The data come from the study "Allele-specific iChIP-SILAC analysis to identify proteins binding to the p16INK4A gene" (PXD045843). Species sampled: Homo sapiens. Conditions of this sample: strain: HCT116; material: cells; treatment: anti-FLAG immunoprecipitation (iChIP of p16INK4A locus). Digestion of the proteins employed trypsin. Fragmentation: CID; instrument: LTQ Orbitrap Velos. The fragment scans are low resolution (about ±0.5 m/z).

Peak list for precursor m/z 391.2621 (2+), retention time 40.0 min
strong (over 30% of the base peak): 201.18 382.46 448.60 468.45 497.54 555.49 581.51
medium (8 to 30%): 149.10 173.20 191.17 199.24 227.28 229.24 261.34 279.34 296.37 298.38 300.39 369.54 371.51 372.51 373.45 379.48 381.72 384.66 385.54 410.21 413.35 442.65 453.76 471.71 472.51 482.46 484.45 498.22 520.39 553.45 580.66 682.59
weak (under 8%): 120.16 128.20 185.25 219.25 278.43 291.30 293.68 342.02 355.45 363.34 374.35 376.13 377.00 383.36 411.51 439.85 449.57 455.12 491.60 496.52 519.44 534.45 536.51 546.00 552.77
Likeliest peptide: VTLGLIR[Label:13C(6)15N(4)]
How sure: 99%
Order taken from the database: none
Assignments: 185.25 [y1], 298.38 [y2], 411.51 [y3], 468.45 [y4], 581.51 [y5], 291.30 [y5^2], 682.59 [y6], 201.18 [b2], 371.51 [b4], 484.45 [b5], 296.37 [b3-H2O], 173.20 [a2], 382.46 [prec-H2O^2]